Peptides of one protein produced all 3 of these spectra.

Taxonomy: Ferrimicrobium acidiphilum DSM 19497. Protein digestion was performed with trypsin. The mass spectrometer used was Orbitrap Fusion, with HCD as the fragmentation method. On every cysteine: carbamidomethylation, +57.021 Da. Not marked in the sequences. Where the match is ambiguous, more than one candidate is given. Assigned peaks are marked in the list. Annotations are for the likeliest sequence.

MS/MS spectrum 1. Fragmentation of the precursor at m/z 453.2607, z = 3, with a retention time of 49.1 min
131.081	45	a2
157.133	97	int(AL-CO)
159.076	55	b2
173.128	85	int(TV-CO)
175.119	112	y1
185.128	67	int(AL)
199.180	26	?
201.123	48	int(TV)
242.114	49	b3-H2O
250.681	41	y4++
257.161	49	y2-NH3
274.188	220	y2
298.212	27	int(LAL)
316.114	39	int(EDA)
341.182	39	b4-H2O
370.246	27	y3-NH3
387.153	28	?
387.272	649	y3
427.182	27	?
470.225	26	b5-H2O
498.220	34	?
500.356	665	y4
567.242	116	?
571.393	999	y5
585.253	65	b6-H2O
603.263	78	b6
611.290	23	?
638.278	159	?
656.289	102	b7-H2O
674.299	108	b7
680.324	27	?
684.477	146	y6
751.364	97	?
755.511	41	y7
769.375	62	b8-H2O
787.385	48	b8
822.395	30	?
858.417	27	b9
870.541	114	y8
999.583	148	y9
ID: ASTVEDALALLVR
P(correct): 99%
Also possible: none close

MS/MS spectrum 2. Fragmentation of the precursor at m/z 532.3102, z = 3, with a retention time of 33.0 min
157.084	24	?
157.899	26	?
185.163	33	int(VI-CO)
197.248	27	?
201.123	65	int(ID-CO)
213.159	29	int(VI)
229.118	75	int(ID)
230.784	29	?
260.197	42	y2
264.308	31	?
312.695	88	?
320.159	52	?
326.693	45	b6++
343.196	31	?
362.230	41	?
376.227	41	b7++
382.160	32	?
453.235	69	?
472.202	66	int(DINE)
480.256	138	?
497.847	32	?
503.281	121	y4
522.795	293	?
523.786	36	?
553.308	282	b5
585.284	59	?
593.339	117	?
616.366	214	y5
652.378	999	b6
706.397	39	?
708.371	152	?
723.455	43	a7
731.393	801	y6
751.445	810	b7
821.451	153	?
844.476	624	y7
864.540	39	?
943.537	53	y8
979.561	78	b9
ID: LARPDVVIDINELK
P(correct): 99%
Also possible: none close
Probable co-eluting peptide: QLLDIAAYR (2+), giving 480.256 y4 | 593.339 y5 | 708.371 y6 | 821.451 y7

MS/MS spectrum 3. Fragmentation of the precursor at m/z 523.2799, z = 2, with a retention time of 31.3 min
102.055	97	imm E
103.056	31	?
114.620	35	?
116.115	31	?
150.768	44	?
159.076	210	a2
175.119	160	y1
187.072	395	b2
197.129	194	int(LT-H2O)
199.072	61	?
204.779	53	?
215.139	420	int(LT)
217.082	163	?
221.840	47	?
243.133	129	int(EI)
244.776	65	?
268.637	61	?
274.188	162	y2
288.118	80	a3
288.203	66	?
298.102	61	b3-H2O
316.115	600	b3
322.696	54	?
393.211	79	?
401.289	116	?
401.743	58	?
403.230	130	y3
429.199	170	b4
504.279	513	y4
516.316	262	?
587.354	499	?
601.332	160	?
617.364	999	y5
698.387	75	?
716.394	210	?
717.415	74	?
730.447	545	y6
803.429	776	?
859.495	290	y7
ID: DAEILTEVR
P(correct): 99%
Also possible: none close

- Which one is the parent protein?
  Carbon monoxide dehydrogenase medium chain (cutM2, A0A0D8FV11).

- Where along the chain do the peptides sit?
  ASTVEDALALLVR (12-24), LARPDVVIDINELK (46-59), DAEILTEVR (164-172).

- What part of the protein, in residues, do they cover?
  36 of its 291 residues (12%).